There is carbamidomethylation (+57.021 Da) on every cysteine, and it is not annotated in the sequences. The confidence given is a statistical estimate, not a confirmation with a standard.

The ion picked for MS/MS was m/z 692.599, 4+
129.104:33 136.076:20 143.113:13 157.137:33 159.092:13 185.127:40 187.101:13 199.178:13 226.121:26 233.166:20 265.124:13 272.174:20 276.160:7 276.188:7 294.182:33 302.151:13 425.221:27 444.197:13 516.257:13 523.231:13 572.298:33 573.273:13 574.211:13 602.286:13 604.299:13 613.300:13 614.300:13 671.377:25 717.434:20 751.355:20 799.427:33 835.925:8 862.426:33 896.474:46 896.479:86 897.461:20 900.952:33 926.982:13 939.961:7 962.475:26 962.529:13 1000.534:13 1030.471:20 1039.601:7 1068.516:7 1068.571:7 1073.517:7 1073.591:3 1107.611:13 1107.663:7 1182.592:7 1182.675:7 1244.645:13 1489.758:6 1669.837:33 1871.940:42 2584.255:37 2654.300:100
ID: IAEGEKSEADLQRLEMAPQVFMFK (prob. 0.99)
PTMs: none
Elemental formula: C122H195N31O38S2
Calculated monoisotopic mass: 2766.3721 Da
Stretches of unproven order: E3-A9, L11-L14, Q19-V20, F23-K24
What each peak is: 294.182 is y2, 425.221 is y3, 572.298 is y4, 799.427 is y6, 896.474 is y7, 614.300 is y10^2+, 926.982 is y15^2+, 2654.300 is y23, 185.127 is b2, 1030.471 is b10, 1669.837 is b15, 900.952 is b16^2+, 1871.940 is b17, 129.104 is y1-H2O

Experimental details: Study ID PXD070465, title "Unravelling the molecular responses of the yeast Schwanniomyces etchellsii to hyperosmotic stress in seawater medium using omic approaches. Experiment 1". Digested with trypsin. The mass spectrometer used for acquisition was TripleTOF 6600+.